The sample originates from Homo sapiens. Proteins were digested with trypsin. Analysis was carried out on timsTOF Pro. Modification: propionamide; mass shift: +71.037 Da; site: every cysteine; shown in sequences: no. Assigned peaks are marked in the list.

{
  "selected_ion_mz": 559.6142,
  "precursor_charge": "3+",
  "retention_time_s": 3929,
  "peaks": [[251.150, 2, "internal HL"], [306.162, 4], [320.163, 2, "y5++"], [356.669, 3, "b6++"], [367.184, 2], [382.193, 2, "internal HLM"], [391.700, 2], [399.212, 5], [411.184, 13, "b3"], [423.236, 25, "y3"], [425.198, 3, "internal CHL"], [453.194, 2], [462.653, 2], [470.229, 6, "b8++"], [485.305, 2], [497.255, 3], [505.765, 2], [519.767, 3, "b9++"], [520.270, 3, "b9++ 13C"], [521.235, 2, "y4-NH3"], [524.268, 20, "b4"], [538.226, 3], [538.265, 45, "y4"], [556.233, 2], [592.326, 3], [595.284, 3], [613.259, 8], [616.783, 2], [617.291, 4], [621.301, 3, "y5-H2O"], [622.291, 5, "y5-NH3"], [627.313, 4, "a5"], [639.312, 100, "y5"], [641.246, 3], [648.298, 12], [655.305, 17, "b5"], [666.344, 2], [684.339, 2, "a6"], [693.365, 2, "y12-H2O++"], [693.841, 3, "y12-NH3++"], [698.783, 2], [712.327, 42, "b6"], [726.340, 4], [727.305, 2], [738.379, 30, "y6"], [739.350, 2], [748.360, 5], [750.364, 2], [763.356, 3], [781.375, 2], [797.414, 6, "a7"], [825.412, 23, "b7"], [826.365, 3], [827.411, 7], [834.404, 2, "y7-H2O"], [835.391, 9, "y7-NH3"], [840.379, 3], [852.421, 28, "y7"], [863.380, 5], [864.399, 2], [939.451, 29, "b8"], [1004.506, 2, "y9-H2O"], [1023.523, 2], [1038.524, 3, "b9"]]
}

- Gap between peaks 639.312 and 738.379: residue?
  Here the gap is 99.067, a match for valine (V) with its residue mass of 99.068.

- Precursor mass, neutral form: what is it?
  1675.821 Da, obtained as 3 × (m/z − 1.00728).

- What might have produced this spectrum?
  VCHLMGINVTDFTR (99%)

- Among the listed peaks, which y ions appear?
  y3, y4, y5, y6 and y7.

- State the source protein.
  Myosin-11 (MYH11, P35749), residues 381 to 394.

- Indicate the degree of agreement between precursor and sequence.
  By calculation the m/z is 559.6131, which means an error of +2.0 ppm.

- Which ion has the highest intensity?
  The peak at m/z 639.312 is y5: the last 5 residues (TDFTR), charge 1+.